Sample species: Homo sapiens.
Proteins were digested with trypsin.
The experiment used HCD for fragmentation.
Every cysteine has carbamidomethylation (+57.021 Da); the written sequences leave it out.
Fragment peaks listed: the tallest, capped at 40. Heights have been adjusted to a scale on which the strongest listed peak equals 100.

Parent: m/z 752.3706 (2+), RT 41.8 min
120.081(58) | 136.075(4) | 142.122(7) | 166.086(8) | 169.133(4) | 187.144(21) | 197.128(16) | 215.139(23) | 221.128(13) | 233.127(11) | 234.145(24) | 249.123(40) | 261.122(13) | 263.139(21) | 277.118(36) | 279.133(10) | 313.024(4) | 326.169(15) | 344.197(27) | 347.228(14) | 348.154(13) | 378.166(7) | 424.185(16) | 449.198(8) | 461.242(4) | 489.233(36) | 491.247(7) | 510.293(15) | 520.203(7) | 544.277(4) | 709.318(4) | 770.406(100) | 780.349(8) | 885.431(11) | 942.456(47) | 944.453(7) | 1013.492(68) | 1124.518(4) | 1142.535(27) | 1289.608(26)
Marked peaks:
m/z 234.145: y2+
m/z 347.228: y3+
m/z 510.293: y4+
m/z 770.406: y6+
m/z 885.431: y7+
m/z 942.456: y8+
m/z 1013.492: y9+
m/z 1142.535: y10+
m/z 1289.608: y11+
m/z 215.139: b2+
m/z 491.247: b4+
m/z 1124.518: y10-H2O+
m/z 197.128: b2-H2O+
m/z 344.197: b3-H2O+
m/z 544.277: b5-H2O+
m/z 187.144: a2+
m/z 221.128: int TF-CO
m/z 233.127: int PY-CO
m/z 249.123: int TF
m/z 261.122: int PY
m/z 277.118: int FQ(deam)
m/z 348.154: int FQ(deam)A
m/z 378.166: int TFQ(deam)
m/z 424.185: int PYY
m/z 120.081: immonium F
m/z 136.075: immonium Y
Likeliest peptide: LTFQ(deam)AGDPYYISK, firm, 99%
PTMs: deamidation on Q4; Theoretical neutral mass: 1502.7293 Da; Matched intensity: 82%; Observed mass: 1502.727 Da; Residues whose order the peaks leave open: L1-T2, P8-Y9, S12-K13